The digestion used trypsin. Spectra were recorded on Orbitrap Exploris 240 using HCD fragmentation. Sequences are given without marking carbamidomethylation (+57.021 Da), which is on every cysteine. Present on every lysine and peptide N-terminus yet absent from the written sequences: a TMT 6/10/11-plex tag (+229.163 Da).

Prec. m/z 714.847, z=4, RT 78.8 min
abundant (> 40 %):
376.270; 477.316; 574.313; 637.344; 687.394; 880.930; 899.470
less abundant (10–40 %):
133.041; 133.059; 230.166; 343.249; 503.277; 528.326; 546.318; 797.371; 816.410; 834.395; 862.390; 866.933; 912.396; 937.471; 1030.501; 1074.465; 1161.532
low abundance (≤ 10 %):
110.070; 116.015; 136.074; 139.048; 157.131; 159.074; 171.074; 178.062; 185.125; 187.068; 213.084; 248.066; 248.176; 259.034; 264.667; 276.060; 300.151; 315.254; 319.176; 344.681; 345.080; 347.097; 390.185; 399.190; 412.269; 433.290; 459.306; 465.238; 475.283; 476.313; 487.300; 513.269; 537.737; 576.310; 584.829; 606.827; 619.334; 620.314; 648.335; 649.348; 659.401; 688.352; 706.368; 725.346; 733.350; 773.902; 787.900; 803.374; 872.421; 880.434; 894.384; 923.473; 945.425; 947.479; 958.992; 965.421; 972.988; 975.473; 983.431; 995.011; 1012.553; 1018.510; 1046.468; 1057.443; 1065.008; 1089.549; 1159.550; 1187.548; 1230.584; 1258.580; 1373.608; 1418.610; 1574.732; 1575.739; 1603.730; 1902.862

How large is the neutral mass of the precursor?
2855.359 Da. Working: subtract the proton mass 1.00728 from the m/z, then multiply by 4.

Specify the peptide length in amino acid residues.
The peptide is 20 residues long.

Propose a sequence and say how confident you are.
LCAIPN(+0.98)LRENYGELADCCTK
ID confidence: 98%
Lower-ranked matches: -

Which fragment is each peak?
376.270 = y(1), 477.316 = y(2), 637.344 = y(3), 319.176 = y(3) 2+, 797.371 = y(4), 399.190 = y(4) 2+, 912.396 = y(5), 983.431 = y(6), 343.249 = b(1), 503.277 = b(2), 574.313 = b(3), 687.394 = b(4), 899.470 = b(6), 1012.553 = b(7), 584.829 = b(8) 2+, 649.348 = b(9) 2+, 706.368 = b(10) 2+, 787.900 = b(11) 2+, 816.410 = b(12) 2+, 880.930 = b(13) 2+, 937.471 = b(14) 2+, 972.988 = b(15) 2+, 1030.501 = b(16) 2+, 459.306 = y(2)-H2O, 619.334 = y(3)-H2O, 620.314 = y(3)-NH3, 390.185 = y(4)-H2O 2+, 894.384 = y(5)-H2O, 965.421 = y(6)-H2O, 872.421 = b(13)-NH3 2+, 315.254 = a(1), 475.283 = a(2), 546.318 = a(3), 659.401 = a(4), 157.131 = internal-AI-CO, 159.074 = internal-GE-CO, 185.125 = internal-AI, 187.068 = internal-GE, 213.084 = internal-PN(+0.98), 248.066 = internal-DC-CO, 276.060 = internal-DC, 300.151 = internal-GEL, 347.097 = internal-ADC, 513.269 = internal-LREN, 725.346 = internal-PN(+0.98)LREN, 133.041 = imm(C(cam)), 136.074 = imm(Y), 230.166 = whole tag

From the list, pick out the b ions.
b1, b2, b3, b4, b6, b7, b8, b9, b10, b11, b12, b13, b14, b15 and b16.

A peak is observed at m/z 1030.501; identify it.
The ion b(16) 2+ accounts for m/z 1030.501: the first 16 residues (LCAIPNLRENYGELAD), charge 2+.

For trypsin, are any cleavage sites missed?
Yes: after R8 (1 in all).